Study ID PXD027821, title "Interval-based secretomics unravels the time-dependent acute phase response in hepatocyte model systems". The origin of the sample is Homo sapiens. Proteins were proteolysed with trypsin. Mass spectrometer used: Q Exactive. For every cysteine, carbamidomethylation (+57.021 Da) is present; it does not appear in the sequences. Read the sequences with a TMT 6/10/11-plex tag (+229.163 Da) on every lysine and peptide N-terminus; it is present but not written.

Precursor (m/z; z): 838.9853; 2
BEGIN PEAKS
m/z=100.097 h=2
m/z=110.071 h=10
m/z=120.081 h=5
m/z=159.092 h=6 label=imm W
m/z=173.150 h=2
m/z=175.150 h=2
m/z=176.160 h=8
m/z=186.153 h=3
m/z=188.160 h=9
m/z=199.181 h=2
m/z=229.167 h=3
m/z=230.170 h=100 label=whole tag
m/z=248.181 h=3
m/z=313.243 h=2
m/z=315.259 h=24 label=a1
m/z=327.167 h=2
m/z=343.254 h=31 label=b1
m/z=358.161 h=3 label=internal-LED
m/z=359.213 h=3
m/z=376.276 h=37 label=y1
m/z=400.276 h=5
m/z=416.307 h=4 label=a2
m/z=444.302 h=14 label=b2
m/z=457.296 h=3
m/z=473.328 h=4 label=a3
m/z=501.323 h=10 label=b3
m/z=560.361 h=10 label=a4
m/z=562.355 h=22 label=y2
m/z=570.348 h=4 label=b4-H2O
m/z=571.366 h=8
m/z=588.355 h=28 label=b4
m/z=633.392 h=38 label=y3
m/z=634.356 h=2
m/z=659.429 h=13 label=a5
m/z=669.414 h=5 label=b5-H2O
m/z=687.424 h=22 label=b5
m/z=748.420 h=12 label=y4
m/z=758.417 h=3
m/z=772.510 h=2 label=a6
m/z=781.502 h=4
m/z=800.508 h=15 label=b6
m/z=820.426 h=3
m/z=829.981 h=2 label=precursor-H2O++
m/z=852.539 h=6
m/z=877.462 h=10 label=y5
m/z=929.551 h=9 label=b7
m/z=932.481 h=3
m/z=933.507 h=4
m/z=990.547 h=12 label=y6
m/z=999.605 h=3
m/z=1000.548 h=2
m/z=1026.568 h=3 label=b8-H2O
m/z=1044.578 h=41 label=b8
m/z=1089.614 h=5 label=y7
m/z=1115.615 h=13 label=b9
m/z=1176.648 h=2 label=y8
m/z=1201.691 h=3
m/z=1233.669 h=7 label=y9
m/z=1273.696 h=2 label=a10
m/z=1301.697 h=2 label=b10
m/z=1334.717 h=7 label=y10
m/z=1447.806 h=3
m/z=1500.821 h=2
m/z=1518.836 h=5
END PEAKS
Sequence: LTGSVLEDAWK (confidence 0.99)
Elemental formula: C71[13C]8H127N15[15N]2O22; Calculated mass: 1675.9551 Da; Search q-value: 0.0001; From protein: Polyadenylate-binding protein-interacting protein 1 (PAIP1, Q9H074); Order taken from the database: none